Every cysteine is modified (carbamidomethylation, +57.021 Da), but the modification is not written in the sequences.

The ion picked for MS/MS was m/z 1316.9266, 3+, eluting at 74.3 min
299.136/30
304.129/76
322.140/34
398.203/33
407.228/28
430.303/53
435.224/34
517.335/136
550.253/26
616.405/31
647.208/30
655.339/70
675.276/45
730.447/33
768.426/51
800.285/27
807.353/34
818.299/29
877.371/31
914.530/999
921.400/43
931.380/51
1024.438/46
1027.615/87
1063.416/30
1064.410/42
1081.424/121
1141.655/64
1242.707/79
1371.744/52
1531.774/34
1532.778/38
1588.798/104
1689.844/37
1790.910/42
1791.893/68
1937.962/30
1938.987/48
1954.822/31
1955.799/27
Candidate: ASYIDQENCPCSEAGSEIFTTGCETNIPSNVSGIIK
Assignment confidence: confident, 99%
Other candidates: -
Formula: C164H258N44O63S3
Monoisotopic mass: 3947.7499 Da
Error: +2.0 ppm
Explained intensity: 81%
Cleavages seen: 20 of 35
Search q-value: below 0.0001
Stretches of unproven order: A1-Y3, Q6-E7, P10-I18, P28-S29, G33-K36
Peak annotations: 299.136 int. PSN, 304.129 b3-H2O, 322.140 b3, 398.203 int. PSNV, 407.228 a4, 430.303 y4, 435.224 b4, 517.335 y5, 550.253 b5, 616.405 y6, 730.447 y7, 807.353 b7, 914.530 y9, 921.400 b8, 1027.615 y10, 1063.416 b9-H2O, 1064.410 b9-NH3, 1081.424 b9, 1141.655 y11, 1242.707 y12, 1371.744 y13, 1531.774 y14, 1532.778 y14 13C, 1588.798 y15, 1689.844 y16, 1790.910 y17, 1937.962 y18

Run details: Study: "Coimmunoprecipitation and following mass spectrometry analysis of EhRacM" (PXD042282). Biological source: Entamoeba histolytica HM-1:IMSS. DSP crosslinking, anti-HA agarose immunoprecipitation, HA-peptide elution; SP3 cleanup, reduction/alkylation, on-bead trypsin digestion; nanoLC C18 reverse-phase, Orbitrap Fusion Lumos DDA with HCD; Mascot/Scaffold search. Sample details: strain: HM-1:IMSS; material: trophozoites; genotype: HA-EhRacM overexpression; treatment: DSP crosslinking; medium: BIS medium; extract: anti-HA co-immunoprecipitation eluate. Enzymatic digestion was performed using trypsin. Measurements were performed with Orbitrap Fusion Lumos as the instrument.